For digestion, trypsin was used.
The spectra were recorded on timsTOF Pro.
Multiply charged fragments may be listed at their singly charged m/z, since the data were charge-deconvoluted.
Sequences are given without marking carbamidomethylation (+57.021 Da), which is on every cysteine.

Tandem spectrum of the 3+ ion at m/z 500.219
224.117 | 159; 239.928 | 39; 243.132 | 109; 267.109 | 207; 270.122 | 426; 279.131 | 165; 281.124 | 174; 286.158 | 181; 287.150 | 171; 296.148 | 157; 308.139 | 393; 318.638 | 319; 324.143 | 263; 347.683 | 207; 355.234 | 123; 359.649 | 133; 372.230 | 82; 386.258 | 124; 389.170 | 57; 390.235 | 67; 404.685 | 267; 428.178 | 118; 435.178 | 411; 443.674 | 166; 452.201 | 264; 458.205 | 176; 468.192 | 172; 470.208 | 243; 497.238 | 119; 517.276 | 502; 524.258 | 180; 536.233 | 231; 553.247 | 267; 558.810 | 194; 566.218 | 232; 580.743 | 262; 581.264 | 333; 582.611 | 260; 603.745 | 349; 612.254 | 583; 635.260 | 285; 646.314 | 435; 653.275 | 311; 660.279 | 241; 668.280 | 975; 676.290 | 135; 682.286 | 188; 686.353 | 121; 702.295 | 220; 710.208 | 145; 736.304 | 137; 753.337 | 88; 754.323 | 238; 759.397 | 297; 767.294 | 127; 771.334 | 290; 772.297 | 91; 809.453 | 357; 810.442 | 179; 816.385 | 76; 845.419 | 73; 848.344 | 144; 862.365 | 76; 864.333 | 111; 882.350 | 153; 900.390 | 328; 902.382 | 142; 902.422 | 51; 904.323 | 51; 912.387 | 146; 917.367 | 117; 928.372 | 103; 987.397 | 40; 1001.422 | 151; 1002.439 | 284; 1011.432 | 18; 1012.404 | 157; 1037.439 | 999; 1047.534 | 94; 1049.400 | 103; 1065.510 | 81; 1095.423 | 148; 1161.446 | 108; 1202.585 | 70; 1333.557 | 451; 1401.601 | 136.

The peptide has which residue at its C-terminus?
It is lysine (K).

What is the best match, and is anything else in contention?
FQWHEAETYCK
Estimated confidence: 0.99

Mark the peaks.
y8 at 1037.439, y9^2 at 612.254, y10-H2O at 1333.557, y9-NH3^2 at 603.745, b4-H2O at 581.264, y6 at 771.334, y4-H2O at 553.247, y3 at 470.208, y5-H2O at 682.286, y10^2 at 676.290, b8-H2O at 1011.432

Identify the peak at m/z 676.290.
Identity of m/z 676.290: y10^2 - the last 10 residues (QWHEAETYCK), charge 2+.

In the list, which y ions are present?
y3, y6, y8, y9 and y10.

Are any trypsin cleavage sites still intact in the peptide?
It has none.

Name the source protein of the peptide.
Macrophage mannose receptor 1 (MRC1, P22897), residues 1114 to 1124.